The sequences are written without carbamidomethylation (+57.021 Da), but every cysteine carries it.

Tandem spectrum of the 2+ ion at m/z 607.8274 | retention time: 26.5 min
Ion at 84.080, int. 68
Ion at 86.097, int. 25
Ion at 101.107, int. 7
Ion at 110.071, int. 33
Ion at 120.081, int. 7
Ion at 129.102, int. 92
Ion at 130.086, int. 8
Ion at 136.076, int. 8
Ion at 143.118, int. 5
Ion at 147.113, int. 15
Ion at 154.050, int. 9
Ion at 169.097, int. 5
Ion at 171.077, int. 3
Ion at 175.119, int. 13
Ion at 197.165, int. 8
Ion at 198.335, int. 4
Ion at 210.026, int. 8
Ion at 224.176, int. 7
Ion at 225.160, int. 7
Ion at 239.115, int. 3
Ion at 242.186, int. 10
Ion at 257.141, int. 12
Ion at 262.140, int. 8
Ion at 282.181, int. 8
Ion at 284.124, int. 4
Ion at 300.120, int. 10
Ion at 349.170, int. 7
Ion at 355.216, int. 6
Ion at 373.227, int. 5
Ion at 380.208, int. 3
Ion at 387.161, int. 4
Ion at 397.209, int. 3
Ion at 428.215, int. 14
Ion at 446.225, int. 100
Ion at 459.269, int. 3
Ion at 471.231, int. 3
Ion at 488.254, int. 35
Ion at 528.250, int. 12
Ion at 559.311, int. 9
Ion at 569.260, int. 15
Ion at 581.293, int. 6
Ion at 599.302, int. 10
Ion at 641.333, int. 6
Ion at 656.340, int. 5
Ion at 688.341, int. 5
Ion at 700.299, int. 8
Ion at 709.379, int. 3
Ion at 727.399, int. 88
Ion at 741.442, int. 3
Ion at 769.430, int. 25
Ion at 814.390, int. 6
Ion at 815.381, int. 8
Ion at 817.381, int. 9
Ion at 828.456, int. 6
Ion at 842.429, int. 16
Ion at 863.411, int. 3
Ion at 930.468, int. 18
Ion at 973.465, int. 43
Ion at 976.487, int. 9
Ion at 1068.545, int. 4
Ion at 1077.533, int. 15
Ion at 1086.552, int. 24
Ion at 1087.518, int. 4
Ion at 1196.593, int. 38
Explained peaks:
  147.113 y1 +K
  262.140 y2 +D
  349.170 y3 +S
  446.225 y4 +P
  559.311 y5 +L
  727.399 y7 +PA
  842.429 y8 +D
  973.465 y9 +M
  1086.552 y10 +L
  242.186 b2 +KL
  373.227 b3 +M
  488.254 b4 +D
  656.340 b6 +PA
  769.430 b7 +L
  1068.545 b10 +PSD
  129.102 y1-H2O
  130.086 y1-NH3
  428.215 y4-H2O
  224.176 b2-H2O
  225.160 b2-NH3
  355.216 b3-H2O
  471.231 b4-NH3
  101.107 a1
  169.097 PA internal
  282.181 PAL internal
  284.124 DPA internal
  300.120 PSD internal
  397.209 DPAL internal
  581.293 PALPSD internal
  84.080 imm K-NH3
  86.097 imm L/I
Best candidate: KLMDPALPSDK
P(correct): 0.99
Modified residues: none
Chemical formula: C53H91N13O17S
Monoisotopic mass: 1213.6377 Da
Intensity explained: 69%
Bonds covered: 9 of 10
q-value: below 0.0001
Protein match: Tetrapyrrole biosynthesis uroporphyrinogen III synthase domain-containing protein (SMACR_03490, A0A8S8ZJ85)
Location: 174-184
Protein's organism: Sordaria macrospora

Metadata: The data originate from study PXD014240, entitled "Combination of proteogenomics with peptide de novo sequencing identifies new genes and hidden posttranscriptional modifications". Species of origin: Sordaria macrospora. Conditions of this sample: strain: R19027 (wild type); genotype: wild type; genome: PRJNA391581; material: mycelium; time: 7 days; medium: BMM liquid medium; method: trypsin digestion, pH 8. The enzyme used for digestion was trypsin.